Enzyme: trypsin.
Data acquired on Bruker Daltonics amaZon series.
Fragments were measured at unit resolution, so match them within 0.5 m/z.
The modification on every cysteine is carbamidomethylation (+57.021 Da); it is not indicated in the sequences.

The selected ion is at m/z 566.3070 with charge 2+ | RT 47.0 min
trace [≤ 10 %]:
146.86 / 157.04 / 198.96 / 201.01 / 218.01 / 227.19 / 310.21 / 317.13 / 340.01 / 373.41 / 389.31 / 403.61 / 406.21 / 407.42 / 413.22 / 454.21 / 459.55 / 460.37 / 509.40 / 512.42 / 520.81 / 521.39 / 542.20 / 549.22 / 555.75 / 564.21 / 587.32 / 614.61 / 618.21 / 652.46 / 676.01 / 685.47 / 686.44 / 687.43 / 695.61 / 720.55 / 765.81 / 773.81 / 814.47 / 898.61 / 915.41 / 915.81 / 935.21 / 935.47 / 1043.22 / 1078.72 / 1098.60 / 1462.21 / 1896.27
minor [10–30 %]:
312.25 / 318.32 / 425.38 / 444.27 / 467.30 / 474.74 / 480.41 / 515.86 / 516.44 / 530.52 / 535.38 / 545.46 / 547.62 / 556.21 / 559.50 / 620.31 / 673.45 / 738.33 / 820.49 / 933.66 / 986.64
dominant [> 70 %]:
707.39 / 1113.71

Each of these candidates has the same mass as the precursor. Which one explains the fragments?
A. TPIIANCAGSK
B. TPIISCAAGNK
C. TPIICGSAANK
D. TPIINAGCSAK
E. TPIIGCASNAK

B fits best.

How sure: almost certain
Annotation: 312.25 b3 | 318.32 y3 | 389.31 y4 | 407.42 b4-H2O | 425.38 b4 | 460.37 y5 | 467.30 y9^2+ | 512.42 b5 | 515.86 y10^2+ | 620.31 y6 | 707.39 y7 | 814.47 b8 | 820.49 y8 | 933.66 y9